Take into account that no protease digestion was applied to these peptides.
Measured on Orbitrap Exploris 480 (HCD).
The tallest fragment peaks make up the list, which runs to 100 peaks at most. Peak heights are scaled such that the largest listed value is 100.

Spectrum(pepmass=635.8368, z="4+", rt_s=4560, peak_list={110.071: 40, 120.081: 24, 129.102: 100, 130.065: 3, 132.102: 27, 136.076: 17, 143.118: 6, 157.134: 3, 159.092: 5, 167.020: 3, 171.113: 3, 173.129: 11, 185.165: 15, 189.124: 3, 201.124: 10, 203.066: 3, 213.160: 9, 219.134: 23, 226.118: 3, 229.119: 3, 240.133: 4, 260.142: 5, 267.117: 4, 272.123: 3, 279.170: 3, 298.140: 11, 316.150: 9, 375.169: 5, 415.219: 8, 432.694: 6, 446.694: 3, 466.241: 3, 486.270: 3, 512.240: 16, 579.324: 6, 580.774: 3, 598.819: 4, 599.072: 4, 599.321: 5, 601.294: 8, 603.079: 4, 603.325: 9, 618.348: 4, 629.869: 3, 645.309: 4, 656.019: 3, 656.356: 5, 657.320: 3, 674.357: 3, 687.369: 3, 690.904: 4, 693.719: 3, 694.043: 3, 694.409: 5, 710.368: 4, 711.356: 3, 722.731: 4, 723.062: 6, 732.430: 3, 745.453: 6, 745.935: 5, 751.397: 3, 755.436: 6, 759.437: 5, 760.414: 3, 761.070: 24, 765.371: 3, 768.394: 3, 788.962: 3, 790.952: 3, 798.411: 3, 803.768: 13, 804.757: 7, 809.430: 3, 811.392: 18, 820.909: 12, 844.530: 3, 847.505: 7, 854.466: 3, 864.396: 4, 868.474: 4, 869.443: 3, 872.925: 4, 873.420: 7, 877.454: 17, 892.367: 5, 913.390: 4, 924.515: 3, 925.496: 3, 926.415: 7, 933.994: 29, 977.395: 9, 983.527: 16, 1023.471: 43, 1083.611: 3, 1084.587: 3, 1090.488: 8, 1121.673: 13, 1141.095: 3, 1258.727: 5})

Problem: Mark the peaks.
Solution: 110.071 (imm H); 120.081 (imm F); 132.102 (y(1)); 143.118 (internal LG-CO); 159.092 (imm W); 171.113 (internal LG); 173.129 (internal SL-CO); 185.165 (internal LV-CO); 201.124 (internal SL); 203.066 (internal DS); 213.160 (internal LV); 260.142 (b(2)); 279.170 (y(2)); 298.140 (internal DSL-H2O); 316.150 (internal DSL); 375.169 (b(3)); 415.219 (internal DSLV); 512.240 (y(8)++); 580.774 (y(9)++); 603.079 (y(21)++++); 603.325 (y(21)++++ isotope); 656.019 (y(17)+++); 656.356 (y(17)+++ isotope); 657.320 (b(6)-NH3); 674.357 (b(6)); 690.904 (b(13)++); 693.719 (y(18)+++); 722.731 (y(19)+++); 723.062 (y(19)+++ isotope); 759.437 (b(14)++); 761.070 (y(20)+++); 803.768 (y(21)+++); 811.392 (y(6)); 820.909 (y(14)++); 877.454 (y(15)++); 926.415 (y(7)); 933.994 (y(16)++); 983.527 (y(17)++); 1023.471 (y(8)); 1141.095 (y(20)++)

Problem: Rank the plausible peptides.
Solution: MKDSLVLLGRVPAHPDSRCWFL
Estimated confidence: 99%
Next best: none found
Another precursor seems to contribute: RSEIDM[+15.9949]NDIKAFYQKMYGISL [z=4] - 219.134 (y(2)); 486.270 (b(4)); 601.294 (b(5)); 977.395 (b(8)); 1090.488 (b(9))